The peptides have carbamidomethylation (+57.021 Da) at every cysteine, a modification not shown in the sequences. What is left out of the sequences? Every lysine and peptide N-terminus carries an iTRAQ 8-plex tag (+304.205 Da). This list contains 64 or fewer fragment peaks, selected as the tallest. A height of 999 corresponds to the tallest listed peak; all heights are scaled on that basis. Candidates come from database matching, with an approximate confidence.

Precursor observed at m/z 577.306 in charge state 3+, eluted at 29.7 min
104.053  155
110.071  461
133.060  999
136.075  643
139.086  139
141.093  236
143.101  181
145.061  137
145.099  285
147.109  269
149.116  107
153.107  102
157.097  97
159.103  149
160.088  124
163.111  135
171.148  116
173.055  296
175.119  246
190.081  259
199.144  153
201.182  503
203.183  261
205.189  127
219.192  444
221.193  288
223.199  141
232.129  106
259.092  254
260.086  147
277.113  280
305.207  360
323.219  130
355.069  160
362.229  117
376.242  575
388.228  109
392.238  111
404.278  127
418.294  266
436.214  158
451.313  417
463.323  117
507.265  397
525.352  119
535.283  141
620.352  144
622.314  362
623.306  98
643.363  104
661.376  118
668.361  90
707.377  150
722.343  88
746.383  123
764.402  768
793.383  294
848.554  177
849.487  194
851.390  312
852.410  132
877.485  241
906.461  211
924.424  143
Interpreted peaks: 175.12 y_1, 436.21 y_4, 535.28 y_5, 622.31 y_6, 906.46 y_10, 661.38 b_4, 643.36 b_4-H2O, 136.08 imm(Y)
Likeliest peptide: APSTYGGGLSVSSSR
P(correct): 99%
Close rivals: n/a
Formula: C66[13C]7H120N21[15N]O26; From protein: Keratin, type I cytoskeletal 14 (KRT14, P02533); Position in protein: 42-56; Organism: Homo sapiens; Order taken from the database: A1-T4, G6-L9

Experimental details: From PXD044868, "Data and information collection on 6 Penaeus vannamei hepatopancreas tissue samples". Species: Penaeus vannamei. Experimental condition: material: hepatopancreas; treatment: white spot syndrome virus infection; time: 12 h post infection. The sample was digested using trypsin. The peptides were measured on Q Exactive HF.